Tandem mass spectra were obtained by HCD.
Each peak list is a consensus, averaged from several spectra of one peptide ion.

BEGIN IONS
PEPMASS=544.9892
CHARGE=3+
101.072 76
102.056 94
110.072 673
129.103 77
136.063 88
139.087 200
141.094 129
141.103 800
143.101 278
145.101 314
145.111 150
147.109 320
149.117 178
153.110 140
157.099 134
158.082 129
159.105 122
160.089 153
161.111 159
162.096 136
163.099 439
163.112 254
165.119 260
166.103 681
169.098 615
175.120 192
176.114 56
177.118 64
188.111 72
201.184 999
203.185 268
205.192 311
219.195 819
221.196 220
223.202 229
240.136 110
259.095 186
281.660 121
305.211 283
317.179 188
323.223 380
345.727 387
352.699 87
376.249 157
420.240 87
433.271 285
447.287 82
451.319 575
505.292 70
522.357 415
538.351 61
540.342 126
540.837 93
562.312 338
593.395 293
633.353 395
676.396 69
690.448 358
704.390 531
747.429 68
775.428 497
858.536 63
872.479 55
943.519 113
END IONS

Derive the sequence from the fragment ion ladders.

The precursor at m/z 544.9892 with charge 3+ has a neutral mass of 1631.946 Da.

y ions in order from the C-terminus, measured from water plus a proton (19.018):
y1 451.319: +432.301 = K(+304.21)
y2 522.357: +71.038 = A
y3 593.395: +71.038 = A
y4 690.448: +97.053 = P
y6 858.536: +168.088 = a gap that fits A + P (order open)
Step from the last y ion to MH+: 774.42 = an unread stretch

Starting from a proton (1.007), the b series reads from the N-terminus:
b1 433.271: +432.264 = Q with the terminal +304.21
b2 562.312: +129.041 = E
b3 633.353: +71.041 = A
b4 704.390: +71.037 = A
b5 775.428: +71.038 = A
b6 872.479: +97.051 = P
b7 943.519: +71.040 = A

Calculated mass 1631.946 Da; matched peptide [iTRAQ8plex]-QEAAAPAPAAK[iTRAQ8plex].

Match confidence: very strong
Interpreted peaks:
101.072 immonium Q
102.056 immonium E
240.136 internal AAP
305.211 tag ion
345.727 y4++
433.271 b1
451.319 y1
522.357 y2
562.312 b2
593.395 y3
633.353 b3
676.396 a4
690.448 y4
704.390 b4
747.429 a5
775.428 b5
858.536 y6
872.479 b6
943.519 b7